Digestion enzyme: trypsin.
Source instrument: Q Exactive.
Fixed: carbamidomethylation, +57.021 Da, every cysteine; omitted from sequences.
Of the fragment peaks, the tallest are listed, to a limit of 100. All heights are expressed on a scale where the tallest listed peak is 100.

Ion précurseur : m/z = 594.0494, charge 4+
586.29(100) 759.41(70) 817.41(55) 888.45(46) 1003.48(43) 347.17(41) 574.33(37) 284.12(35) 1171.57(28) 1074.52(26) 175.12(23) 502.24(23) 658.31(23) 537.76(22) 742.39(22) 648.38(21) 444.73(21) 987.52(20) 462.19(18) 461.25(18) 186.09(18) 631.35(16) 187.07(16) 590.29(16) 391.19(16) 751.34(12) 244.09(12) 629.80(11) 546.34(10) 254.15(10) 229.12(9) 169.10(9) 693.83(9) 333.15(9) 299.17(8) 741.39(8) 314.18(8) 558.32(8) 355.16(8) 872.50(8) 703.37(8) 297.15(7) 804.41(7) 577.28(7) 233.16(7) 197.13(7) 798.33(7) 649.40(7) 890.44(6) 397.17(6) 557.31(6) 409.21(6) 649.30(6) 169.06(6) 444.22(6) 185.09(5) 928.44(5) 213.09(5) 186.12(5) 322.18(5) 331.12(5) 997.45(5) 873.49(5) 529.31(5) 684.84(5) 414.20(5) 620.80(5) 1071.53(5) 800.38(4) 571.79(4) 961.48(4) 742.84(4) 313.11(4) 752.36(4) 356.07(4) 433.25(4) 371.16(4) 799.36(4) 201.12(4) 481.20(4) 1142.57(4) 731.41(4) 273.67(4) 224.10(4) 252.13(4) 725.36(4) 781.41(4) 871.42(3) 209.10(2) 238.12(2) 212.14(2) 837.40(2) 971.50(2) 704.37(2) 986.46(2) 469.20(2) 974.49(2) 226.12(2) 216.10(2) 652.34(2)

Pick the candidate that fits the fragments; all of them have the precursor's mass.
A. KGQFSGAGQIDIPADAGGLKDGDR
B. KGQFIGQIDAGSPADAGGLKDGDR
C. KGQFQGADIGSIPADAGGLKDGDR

KGQFIGQIDAGSPADAGGLKDGDR, option B. A count of matched b and y ions gives 20 for A, 28 for B and 19 for C.

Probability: 99%
Fragment ions:
- b2-17, 169.10
- y1, 175.12
- int SP, 185.09
- int GQ, 186.09
- b2, 186.12
- int DA, 187.07
- int ID-28, 201.12
- int AGS, 216.10
- int ID, 229.12
- int DAG, 244.09
- int PAD, 284.12
- b3-17, 297.15
- int IGQ, 299.17
- b3, 314.18
- int DAGS, 331.12
- int GQF, 333.15
- y3, 347.17
- int PADA, 355.16
- int SPAD, 371.16
- y12^3, 391.19
- y8^2, 409.21
- int GQID, 414.20
- a4, 433.25
- b4-17, 444.22
- y9^2, 444.73
- b4, 461.25
- y4, 462.19
- int PADAGG, 469.20
- y10^2, 502.24
- y11^2, 537.76
- a5, 546.34
- b5-17, 557.31
- b5, 574.33
- y12-18^2, 577.28
- y12^2, 586.29
- y5, 590.29
- y13-18^2, 620.80
- y13^2, 629.80
- b6, 631.35
- y14-18^2, 649.30
- y14^2, 658.31
- y15^2, 693.83
- y6, 703.37
- b7-17, 742.39
- y16-17^2, 742.84
- y16^2, 751.34
- b7, 759.41
- y8, 817.41
- b8, 872.50
- y9, 888.45
- y10-17, 986.46
- b9, 987.52
- y10, 1003.48
- y11, 1074.52
- y12, 1171.57